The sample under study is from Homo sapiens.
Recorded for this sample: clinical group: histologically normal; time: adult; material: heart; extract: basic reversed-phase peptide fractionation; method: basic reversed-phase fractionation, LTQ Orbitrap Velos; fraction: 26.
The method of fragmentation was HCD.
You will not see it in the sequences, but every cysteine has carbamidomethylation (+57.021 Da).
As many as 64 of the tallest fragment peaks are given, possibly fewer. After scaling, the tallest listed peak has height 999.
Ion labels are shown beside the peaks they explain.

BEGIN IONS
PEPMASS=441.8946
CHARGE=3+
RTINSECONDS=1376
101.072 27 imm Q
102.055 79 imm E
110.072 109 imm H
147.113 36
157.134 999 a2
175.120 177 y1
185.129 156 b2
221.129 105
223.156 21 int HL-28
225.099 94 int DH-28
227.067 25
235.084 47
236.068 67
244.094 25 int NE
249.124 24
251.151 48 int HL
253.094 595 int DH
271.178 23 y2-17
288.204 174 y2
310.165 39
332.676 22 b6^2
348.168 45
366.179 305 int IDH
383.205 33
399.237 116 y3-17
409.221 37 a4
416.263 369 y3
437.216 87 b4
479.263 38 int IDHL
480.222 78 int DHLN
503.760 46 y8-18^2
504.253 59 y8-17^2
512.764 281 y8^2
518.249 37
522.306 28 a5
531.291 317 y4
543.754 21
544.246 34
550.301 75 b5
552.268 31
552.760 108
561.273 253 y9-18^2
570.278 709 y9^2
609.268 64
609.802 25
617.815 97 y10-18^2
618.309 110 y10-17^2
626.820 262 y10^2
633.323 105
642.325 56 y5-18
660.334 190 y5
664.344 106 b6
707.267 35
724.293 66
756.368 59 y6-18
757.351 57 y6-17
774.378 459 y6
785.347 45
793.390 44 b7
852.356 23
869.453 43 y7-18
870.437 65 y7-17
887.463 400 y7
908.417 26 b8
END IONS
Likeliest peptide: AIDHLNEDQLR (very high)
Modified residues: none
Molecular formula: C55H90N18O20
Theoretical neutral mass: 1322.6579 Da
Error: +3.1 ppm
Share of listed intensity explained: 88%
Protein match: Troponin T, cardiac muscle (TNNT2, P45379)
Residues the ladder does not order: none